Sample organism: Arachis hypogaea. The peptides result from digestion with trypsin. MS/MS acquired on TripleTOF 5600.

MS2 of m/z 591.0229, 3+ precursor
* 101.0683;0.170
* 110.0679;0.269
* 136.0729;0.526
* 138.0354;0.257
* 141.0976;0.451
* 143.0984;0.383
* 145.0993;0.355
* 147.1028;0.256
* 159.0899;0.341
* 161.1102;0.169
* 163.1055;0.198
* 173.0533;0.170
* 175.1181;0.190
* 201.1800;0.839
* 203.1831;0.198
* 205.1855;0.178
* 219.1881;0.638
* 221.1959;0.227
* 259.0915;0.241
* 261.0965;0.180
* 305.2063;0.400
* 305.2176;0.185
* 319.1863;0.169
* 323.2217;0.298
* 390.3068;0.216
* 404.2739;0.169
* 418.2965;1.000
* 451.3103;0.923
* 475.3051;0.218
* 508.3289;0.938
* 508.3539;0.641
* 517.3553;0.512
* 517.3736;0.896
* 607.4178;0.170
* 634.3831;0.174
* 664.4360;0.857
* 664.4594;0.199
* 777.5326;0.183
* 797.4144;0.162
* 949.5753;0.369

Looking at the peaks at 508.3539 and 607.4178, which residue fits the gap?
A residue mass of 99.0684, that of valine (V), matches the observed gap of 99.0639.

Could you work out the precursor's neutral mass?
The neutral mass is 1770.047 Da, from (m/z − 1.00728) × 3.

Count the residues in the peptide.
11 residues in total.

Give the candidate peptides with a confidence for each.
(itraq8)-LVFLGDQSVGK(itraq8)
Confidence: confident

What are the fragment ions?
{"418.30": "b1", "451.31": "y1", "517.37": "b2", "664.44": "b3", "508.35": "y2", "949.58": "b6", "390.31": "a1", "305.22": "intact tag", "777.53": "b4", "607.42": "y3"}

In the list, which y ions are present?
y1, y2 and y3.

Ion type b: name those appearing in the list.
b1, b2, b3, b4 and b6.

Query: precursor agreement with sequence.
The computed m/z is 591.0240; the error is therefore -1.8 ppm.

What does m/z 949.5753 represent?
It is b6 at m/z 949.5753: the first 6 residues (LVFLGD), charge 1+.